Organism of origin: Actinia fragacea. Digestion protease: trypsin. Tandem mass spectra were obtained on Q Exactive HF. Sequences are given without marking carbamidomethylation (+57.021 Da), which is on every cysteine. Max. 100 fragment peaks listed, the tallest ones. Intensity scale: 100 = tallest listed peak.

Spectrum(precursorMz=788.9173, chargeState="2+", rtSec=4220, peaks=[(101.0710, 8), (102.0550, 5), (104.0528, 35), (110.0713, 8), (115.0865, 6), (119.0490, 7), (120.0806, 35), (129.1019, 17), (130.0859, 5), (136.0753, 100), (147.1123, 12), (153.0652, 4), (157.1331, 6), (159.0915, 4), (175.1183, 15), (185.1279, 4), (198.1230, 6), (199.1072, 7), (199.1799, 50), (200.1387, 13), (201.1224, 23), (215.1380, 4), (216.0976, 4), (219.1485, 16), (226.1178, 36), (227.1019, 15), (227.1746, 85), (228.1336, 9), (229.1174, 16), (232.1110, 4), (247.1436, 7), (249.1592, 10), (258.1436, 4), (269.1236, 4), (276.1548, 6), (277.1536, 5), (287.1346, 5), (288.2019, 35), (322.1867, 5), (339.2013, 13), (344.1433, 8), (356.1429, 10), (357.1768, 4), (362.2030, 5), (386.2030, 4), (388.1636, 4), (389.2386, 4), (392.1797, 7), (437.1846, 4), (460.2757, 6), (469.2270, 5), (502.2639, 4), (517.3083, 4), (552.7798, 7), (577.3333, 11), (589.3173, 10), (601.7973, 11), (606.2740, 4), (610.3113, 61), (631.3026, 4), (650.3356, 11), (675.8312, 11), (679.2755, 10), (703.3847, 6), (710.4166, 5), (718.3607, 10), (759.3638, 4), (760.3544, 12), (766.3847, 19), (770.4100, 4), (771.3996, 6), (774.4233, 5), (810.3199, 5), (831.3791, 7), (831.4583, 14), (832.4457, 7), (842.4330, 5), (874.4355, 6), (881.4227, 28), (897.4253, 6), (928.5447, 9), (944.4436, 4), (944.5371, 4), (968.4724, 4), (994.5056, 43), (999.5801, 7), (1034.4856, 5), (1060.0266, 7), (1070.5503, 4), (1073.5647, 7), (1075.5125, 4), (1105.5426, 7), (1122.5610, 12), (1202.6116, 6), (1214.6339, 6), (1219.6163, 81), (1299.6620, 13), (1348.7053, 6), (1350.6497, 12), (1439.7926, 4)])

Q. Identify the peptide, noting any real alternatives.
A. LLMPQLYEEALEK
Conf.: high, 99%

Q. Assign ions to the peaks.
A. 101.0710: immonium Q; 102.0550: immonium E; 104.0528: immonium M; 129.1019: y(1)-H2O; 130.0859: y(1)-NH3; 136.0753: immonium Y; 147.1123: y(1); 157.1331: internal AL-CO; 185.1279: internal AL; 198.1230: internal PQ-CO; 199.1799: a(2); 226.1178: internal PQ; 227.1746: b(2); 258.1436: y(2)-H2O; 276.1548: y(2); 339.2013: internal PQL; 389.2386: y(3); 460.2757: y(4); 502.2639: internal PQLY; 552.7798: y(9)-H2O²⁺; 589.3173: y(5); 601.7973: y(10)-NH3²⁺; 610.3113: y(10)²⁺; 631.3026: internal PQLYE; 675.8312: y(11)²⁺; 718.3607: y(6); 881.4227: y(7); 994.5056: y(8); 1105.5426: y(9)-NH3; 1122.5610: y(9); 1219.6163: y(10); 1350.6497: y(11)
Another precursor seems to contribute: YLPEELGAWTAAVR/2 at m/z 788.41, with 175.1183: y(1); 277.1536: b(2); 517.3083: y(5); 703.3847: y(6); 774.4233: y(7); 1073.5647: y(10); 1202.6116: y(11); 1299.6620: y(12)